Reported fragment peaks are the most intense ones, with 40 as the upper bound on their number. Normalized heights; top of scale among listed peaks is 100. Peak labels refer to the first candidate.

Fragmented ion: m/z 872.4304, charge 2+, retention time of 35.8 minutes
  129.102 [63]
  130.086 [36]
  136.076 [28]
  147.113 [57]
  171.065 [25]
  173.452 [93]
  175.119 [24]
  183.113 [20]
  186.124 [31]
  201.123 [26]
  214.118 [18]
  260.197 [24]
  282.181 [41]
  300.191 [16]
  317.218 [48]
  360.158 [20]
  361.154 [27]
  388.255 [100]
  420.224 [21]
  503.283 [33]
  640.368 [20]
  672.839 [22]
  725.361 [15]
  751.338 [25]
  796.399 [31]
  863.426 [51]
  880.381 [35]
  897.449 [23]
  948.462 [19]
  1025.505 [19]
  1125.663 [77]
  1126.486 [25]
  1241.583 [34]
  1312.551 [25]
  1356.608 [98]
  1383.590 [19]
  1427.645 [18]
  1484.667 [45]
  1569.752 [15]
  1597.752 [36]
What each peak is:
y1 +K	147.113
y2 +L	260.197
y3 +G	317.218
y4 +A	388.255
y5 +D	503.283
y9	948.462
b5	725.361
b6 +A	796.399
b7 +T	897.449
b8 +Q	1025.505
b10 +TD	1241.583
b11 +D	1356.608
b12 +A	1427.645
b13 +G	1484.667
b14 +L	1597.752
y1-18	129.102
y1-17	130.086
y3-17	300.191
a14	1569.752
parent-18^2	863.426
imm Y	136.076
Candidates, best first:
1) YYRELATQTDDAGLK 0.99
Modifications: none | Calculated mass: 1742.8475 Da | Mass error: -0.7 ppm | Backbone bonds with an ion: 9 of 14 | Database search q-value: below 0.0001 | Protein match: Ferritin-like protein (SMUL_1029, A0AA86DZ25) | Position in protein: 17-31
Apparently also in the isolation window: NVM[Oxidation]AGEM[Oxidation]VEFENGER/2 at m/z 872.37, with y1 175.119, b2 214.118, b3 361.154, y6 751.338, y7 880.381, y9 1126.486, y11 1312.551, y12 1383.590

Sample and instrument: Species listed for the study: Sulfurospirillum multivorans and Sulfurospirillum cavolei NBRC 109482. Recorded for this sample: material: cells; extract: crude extract, short SDS gel cleanup. Protease: trypsin. Instrument = Orbitrap Fusion; fragmentation = HCD.